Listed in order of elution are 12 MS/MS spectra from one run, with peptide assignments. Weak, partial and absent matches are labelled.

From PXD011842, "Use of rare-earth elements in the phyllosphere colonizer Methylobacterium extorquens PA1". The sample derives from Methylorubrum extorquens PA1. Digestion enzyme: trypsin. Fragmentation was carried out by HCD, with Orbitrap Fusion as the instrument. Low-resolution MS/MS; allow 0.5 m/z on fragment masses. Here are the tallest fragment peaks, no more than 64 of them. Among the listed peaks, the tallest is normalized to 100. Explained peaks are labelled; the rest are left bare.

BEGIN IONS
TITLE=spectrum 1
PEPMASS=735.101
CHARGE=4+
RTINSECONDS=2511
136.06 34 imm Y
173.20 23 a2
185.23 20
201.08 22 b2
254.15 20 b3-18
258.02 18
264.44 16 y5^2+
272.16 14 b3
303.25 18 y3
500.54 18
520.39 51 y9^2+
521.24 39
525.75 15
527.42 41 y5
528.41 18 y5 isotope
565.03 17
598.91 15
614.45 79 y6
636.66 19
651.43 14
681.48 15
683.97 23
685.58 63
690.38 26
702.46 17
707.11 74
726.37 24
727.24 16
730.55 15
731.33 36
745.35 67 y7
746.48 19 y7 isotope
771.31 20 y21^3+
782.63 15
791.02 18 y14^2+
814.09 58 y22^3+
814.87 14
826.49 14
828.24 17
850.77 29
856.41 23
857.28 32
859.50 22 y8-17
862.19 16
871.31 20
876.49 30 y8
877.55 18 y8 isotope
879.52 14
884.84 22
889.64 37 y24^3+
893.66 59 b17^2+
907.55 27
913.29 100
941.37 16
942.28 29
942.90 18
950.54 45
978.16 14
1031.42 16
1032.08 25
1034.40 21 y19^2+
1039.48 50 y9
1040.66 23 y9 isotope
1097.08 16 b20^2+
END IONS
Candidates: {"ISAVQKDEN(deam)GADKQVNSIYMMSHSGAR": "70%", "ISAVQKDENGADKQVN(deam)SIYMMSHSGAR": "20%", "ISAVQKDENGADKQ(deam)VNSIYMMSHSGAR": "5%"}
The site of the modification is ambiguous.

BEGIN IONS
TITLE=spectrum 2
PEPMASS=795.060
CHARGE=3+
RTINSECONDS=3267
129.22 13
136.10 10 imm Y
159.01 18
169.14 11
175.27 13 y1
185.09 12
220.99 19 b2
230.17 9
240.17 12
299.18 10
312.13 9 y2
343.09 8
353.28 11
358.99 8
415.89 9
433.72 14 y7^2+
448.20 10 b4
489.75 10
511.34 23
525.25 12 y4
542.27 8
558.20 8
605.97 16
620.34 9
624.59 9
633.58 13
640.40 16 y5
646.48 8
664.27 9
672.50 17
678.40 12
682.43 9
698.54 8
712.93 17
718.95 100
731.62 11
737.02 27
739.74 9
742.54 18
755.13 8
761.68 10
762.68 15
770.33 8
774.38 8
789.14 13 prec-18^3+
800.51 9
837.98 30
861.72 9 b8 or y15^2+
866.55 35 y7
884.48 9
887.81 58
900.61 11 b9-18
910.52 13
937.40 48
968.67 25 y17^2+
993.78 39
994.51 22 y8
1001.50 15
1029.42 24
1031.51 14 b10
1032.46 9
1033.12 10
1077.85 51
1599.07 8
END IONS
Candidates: {"YGVQVNSLGLTEQQPEN(deam)NVHR": "90%", "YGVQVNSLGLTEQQPENN(deam)VHR": "5%"}
The site of the modification is ambiguous.

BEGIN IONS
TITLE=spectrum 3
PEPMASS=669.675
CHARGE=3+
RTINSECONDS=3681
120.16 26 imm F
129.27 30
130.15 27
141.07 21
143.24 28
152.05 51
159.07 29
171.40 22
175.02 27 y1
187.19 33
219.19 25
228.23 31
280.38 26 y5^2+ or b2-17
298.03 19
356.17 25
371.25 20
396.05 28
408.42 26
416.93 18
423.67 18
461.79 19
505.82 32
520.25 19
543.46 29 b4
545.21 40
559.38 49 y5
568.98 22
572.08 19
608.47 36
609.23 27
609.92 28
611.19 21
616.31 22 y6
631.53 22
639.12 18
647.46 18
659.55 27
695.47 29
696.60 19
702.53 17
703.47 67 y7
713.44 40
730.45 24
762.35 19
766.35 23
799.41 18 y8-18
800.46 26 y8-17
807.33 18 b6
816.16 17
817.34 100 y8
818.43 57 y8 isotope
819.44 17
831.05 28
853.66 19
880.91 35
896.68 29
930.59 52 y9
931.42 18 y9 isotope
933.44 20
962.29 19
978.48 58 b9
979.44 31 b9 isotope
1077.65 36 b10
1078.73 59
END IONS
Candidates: {"(carb)-RPVFYTGGGVINSGPEASR": "60%"}

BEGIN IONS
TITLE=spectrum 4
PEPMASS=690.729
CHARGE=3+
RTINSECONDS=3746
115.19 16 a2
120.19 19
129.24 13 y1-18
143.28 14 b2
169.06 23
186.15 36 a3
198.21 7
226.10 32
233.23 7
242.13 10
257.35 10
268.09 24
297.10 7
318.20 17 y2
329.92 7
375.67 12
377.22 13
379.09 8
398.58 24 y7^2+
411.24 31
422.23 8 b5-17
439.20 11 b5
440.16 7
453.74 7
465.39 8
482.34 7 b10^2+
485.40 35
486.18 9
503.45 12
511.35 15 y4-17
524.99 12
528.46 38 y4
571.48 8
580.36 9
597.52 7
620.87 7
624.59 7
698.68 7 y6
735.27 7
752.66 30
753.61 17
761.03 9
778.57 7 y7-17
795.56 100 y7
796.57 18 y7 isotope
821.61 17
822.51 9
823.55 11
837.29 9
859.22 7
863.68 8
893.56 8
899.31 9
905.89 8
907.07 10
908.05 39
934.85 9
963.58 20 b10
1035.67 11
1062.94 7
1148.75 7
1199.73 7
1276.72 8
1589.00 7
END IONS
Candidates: {"AAAPQPVAQEALQPAVPIK(carb)K": "35%"}

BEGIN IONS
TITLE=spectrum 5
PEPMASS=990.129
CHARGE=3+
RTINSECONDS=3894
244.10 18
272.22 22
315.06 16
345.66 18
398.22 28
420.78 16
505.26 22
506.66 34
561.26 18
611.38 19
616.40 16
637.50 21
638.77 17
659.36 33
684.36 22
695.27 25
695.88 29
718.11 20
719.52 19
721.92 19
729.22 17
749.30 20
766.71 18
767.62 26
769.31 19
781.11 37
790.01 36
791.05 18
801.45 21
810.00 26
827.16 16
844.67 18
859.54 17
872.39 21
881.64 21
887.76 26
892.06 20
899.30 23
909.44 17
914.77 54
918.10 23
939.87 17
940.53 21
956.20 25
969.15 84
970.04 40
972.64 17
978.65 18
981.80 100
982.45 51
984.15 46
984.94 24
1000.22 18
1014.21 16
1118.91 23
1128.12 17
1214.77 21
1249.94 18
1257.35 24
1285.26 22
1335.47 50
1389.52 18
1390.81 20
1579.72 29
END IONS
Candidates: unknown

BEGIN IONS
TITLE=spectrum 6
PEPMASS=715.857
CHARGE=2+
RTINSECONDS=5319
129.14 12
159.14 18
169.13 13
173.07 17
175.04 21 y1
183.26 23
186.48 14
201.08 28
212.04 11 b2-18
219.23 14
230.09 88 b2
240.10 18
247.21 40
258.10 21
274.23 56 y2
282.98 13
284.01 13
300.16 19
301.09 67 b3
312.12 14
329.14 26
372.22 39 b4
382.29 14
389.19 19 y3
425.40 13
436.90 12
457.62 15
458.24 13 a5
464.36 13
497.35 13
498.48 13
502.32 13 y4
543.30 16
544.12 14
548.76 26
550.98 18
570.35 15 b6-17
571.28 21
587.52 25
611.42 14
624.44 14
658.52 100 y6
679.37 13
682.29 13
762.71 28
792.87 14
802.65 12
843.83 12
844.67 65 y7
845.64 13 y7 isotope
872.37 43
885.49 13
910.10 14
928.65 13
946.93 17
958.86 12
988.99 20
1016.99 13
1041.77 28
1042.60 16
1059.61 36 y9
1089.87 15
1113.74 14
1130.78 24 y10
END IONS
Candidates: {"(carb)-DAAANTWGVLDVR": "85%"}

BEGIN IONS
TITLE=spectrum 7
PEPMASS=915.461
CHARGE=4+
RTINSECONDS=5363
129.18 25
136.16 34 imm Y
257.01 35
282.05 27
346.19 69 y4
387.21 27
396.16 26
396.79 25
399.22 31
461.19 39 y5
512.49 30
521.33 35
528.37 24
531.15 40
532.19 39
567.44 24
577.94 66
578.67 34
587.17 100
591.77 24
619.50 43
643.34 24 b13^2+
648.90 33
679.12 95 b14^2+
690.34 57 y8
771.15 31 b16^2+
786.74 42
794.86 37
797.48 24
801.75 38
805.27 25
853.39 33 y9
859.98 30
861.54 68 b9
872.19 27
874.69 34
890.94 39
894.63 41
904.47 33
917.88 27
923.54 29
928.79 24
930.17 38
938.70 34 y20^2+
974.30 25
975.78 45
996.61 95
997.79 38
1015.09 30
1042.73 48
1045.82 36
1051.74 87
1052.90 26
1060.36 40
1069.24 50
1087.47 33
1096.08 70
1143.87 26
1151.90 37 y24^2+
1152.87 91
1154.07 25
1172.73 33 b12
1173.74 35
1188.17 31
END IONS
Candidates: {"GEYLKGGGVPTLIAIAQDASGNAHDLGLSYASAN(deam)GGGR": "90%"}

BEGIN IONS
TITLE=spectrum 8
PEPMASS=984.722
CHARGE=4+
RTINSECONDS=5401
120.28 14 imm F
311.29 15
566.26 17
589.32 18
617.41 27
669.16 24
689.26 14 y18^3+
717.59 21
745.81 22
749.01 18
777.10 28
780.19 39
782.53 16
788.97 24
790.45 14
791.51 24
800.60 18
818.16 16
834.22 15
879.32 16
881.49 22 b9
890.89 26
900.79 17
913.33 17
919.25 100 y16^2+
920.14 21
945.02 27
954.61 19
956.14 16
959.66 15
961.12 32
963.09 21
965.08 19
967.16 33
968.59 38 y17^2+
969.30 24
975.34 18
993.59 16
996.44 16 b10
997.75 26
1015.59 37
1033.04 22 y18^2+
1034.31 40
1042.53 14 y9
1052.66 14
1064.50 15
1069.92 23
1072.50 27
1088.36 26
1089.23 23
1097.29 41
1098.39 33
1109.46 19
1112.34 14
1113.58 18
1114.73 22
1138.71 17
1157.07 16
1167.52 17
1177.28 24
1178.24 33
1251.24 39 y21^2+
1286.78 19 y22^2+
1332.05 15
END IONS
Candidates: {"LGIC(cam)GEHGGDPASIAFC(cam)Q(deam)EVGLDYVSC(cam)SPFRVPIAR": "20%", "LGIC(cam)GEHGGDPASIAFC(cam)QEVGLDYVSC(cam)SPFRVPIAR at M+1": "20%"}

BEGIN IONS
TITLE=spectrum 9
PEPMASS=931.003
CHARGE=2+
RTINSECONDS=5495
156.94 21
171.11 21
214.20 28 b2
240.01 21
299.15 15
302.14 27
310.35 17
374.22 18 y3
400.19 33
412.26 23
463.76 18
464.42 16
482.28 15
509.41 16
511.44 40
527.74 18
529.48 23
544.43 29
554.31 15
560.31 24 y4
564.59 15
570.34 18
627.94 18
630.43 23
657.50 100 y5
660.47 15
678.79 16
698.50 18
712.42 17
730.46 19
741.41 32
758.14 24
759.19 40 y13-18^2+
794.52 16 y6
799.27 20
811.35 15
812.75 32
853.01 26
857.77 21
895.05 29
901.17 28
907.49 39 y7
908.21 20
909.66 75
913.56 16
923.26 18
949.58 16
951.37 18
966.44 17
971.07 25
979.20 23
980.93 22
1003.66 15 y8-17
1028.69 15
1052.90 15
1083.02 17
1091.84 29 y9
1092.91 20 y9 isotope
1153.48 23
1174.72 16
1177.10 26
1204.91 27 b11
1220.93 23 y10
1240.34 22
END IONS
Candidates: {"(carb)-LGLEQGEAIIHPWINK": "85%"}

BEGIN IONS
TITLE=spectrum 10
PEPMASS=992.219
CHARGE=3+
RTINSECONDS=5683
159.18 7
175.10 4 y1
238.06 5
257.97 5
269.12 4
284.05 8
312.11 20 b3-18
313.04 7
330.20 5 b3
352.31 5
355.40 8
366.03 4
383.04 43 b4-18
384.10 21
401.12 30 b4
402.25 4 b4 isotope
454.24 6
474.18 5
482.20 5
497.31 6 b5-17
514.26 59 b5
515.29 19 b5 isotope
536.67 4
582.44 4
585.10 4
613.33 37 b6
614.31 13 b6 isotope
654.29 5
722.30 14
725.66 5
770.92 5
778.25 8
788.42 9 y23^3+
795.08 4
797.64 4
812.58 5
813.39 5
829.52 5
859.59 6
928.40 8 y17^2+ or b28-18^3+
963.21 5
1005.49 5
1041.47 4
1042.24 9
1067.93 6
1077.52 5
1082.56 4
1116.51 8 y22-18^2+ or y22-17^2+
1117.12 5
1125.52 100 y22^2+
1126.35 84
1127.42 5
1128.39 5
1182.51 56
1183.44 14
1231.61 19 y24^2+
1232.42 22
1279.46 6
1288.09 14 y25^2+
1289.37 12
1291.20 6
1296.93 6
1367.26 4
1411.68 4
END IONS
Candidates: {"(carb)-AQSALVLPAPAGVEADRLVVIGLGSEKDR": "40%"}

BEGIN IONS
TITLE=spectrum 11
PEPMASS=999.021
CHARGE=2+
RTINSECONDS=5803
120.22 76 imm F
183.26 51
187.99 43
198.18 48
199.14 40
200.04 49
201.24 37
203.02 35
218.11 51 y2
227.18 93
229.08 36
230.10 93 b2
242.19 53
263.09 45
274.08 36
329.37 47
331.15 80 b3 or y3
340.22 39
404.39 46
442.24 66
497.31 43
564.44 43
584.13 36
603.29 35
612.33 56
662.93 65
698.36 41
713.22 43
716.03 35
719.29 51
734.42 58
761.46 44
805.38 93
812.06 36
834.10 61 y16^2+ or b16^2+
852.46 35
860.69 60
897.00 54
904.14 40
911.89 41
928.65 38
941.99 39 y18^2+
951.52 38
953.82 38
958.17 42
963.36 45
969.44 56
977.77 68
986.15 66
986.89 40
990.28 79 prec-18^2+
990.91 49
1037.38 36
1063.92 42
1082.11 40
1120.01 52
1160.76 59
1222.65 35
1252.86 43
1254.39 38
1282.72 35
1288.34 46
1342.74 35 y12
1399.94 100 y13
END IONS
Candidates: {"(carb)-ADTGPIGGDLSHEFIILAK": "40%"}

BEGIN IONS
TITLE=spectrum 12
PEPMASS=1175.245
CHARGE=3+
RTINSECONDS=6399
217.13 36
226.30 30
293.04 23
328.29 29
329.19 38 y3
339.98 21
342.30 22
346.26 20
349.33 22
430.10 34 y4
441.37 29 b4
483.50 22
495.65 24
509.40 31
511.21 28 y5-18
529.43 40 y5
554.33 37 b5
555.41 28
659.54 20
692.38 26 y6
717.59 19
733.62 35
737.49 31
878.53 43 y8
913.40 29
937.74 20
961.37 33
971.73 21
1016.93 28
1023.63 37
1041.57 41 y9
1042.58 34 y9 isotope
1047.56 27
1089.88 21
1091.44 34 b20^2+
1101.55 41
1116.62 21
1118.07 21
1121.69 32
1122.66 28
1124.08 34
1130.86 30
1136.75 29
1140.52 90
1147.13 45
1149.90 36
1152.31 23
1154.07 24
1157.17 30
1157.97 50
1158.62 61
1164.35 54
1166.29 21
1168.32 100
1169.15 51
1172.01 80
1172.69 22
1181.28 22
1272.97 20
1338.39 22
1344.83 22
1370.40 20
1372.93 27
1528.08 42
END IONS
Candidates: {"LIVDLIYEGGIANMNYSISNTAEYGEYVTGPR at M+1": "90%"}